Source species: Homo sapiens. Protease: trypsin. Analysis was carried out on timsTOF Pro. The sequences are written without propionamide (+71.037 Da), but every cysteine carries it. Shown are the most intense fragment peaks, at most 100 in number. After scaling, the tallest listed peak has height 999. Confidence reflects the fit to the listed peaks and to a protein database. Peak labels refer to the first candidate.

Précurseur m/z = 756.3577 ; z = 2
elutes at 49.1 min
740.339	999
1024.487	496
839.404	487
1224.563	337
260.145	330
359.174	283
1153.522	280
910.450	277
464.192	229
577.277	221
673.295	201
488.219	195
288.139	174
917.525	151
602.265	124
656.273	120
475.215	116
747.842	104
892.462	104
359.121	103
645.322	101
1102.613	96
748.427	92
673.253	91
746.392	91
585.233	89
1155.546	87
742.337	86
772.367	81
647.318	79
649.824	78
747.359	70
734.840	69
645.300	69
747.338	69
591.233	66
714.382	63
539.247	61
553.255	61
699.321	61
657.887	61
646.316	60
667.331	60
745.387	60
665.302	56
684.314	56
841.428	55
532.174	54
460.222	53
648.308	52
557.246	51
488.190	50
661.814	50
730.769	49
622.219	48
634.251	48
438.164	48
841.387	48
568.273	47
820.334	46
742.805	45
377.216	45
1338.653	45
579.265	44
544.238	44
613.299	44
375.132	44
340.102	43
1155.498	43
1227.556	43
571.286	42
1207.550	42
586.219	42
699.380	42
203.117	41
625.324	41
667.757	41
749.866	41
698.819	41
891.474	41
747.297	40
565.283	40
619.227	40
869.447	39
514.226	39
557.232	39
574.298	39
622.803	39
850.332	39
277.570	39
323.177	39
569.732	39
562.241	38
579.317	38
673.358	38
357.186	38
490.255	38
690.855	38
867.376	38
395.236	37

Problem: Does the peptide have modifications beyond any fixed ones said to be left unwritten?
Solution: No, there is none to report.

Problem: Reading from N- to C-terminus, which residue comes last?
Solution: R (arginine).

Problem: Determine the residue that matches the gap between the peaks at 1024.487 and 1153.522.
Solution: The observed gap, 129.035, agrees with the residue mass of glutamate (E), 129.043.

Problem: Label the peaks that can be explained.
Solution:
a2: 260.145
b2: 288.139
b3: 359.174
a4: 460.222
y3: 464.192
b4: 488.219
y9-H2O^2+: 568.273
y4: 577.277
b5-NH3: 585.233
b5: 602.265
a6: 645.300
b6-NH3: 656.273
b6: 673.295
y5: 740.339
precursor-H2O^2+: 747.338
precursor-NH3^2+: 747.842
b7: 772.367
y6: 839.404
y7: 910.450
y8: 1024.487
y9: 1153.522
y10-NH3: 1207.550
y10: 1224.563

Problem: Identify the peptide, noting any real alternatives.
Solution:
1. CLAENAVYLCDR [99%]

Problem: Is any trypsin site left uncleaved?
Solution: No missed sites.

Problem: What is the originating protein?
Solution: Ubiquitin carboxyl-terminal hydrolase 9X (USP9X, Q93008), residues 683 to 694; number of other genes with the same peptide: 1.

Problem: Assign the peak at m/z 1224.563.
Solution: The peak at m/z 1224.563 is the ion y10, which here means the last 10 residues (AENAVYLCDR), charge 1+.

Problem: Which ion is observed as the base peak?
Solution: m/z 740.339: y5, the last 5 residues (YLCDR), charge 1+.